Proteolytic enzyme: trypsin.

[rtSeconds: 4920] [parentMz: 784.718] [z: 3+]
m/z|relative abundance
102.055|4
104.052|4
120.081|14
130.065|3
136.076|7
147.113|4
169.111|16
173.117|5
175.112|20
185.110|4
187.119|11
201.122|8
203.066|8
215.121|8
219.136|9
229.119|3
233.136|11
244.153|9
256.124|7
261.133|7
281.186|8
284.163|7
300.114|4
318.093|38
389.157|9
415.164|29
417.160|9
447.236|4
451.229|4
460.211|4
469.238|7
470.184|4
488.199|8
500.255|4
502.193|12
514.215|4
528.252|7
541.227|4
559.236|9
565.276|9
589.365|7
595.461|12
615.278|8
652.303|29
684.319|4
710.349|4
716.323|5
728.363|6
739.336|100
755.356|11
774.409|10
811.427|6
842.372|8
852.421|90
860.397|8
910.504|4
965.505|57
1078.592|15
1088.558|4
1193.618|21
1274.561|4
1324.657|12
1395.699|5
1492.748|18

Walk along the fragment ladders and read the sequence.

For precursor m/z 784.718 and charge 3+: neutral mass 2351.132 Da.

The y series goes from the C-terminus, and its starting value is water plus a proton (19.018):
y(n) 451.229: +432.211 = a gap (residues unknown)
y(n) 565.276: +114.047 = N
y(n) 652.303: +87.027 = S
y(n) 739.336: +87.033 = S
y(n) 852.421: +113.085 = L/I
y(n) 965.505: +113.084 = L/I
y(n) 1078.592: +113.087 = L/I
y(n) 1193.618: +115.026 = D
y(n) 1324.657: +131.039 = M
y(n) 1395.699: +71.042 = A
y(n) 1492.748: +97.049 = P
Step from the final y ion to the whole peptide (MH+): 859.39 = a gap (residues unknown)

Reading the b ions from the N-terminus, with a proton (1.007) as the start:
b2 203.066: +202.059 = a gap, perhaps A + M, or C + V, or D + S
b3 318.093: +115.027 = D
b4 417.160: +99.067 = V
b5 488.199: +71.039 = A
b6 559.236: +71.037 = A
b(n) 860.397: +301.161 = a gap (residues unknown)
b(n) 1274.561: +414.164 = a gap (residues unknown)

Combined: [202.059]DVAA[301.161]PAMDLLLSSN[432.211]. These steps give only the mass of each gap. Read L as L or I.

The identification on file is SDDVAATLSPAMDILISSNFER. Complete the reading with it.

202.059: SD, 202.059 by calculation
301.161: TLS, 301.164 by calculation
432.211: FER, 432.212 by calculation
The whole peptide comes to 2351.131 Da, against 2351.132 measured.

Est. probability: 99%
Peak identities: 102.055 (imm. E); 104.052 (imm. M); 120.081 (imm. F); 201.122 (internal LS); 203.066 (b2); 229.119 (internal DI); 318.093 (b3); 415.164 (internal PAMD); 417.160 (b4); 451.229 (y3); 470.184 (b5-H2O); 488.199 (b5); 528.252 (internal PAMDI); 541.227 (b6-H2O); 559.236 (b6); 565.276 (y4); 652.303 (y5); 739.336 (y6); 755.356 (b8-H2O); 852.421 (y7); 860.397 (b9); 965.505 (y8); 1078.592 (y9); 1193.618 (y10); 1274.561 (b13); 1324.657 (y11); 1395.699 (y12); 1492.748 (y13)